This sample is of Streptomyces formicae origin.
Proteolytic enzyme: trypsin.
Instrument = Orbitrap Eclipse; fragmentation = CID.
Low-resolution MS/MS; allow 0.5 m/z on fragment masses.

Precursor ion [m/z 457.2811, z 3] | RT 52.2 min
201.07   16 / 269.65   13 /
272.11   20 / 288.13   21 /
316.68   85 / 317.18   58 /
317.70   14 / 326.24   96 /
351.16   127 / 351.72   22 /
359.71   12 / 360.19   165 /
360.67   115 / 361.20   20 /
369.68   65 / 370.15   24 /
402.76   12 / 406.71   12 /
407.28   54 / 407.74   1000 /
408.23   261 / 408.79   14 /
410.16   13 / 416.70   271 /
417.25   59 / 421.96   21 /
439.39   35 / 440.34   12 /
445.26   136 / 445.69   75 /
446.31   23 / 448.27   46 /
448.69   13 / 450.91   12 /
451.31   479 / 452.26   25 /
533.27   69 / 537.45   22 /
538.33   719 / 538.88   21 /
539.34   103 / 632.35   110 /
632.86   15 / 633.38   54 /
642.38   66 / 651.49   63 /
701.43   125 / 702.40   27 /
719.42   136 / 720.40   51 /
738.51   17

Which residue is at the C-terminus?
Lysine, written K.

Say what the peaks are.
mz,ion
451.31,y1 +K[TMTpro]
538.33,y2 +S
651.49,y3 +L
326.24,y3++
369.68,y4++ +S
533.27,b3 +[TMTpro]-GGN
632.35,b4 +V
316.68,b4++
719.42,b5 +S
360.19,b5++
416.70,b6++ +L
701.43,b5-H2O
351.16,b5-H2O++
407.74,b6-H2O++
452.26,y1 iso1

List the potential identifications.
1. [TMTpro]-GGNVSLSK[TMTpro], secure, 99%

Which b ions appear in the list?
b3, b4, b5 and b6.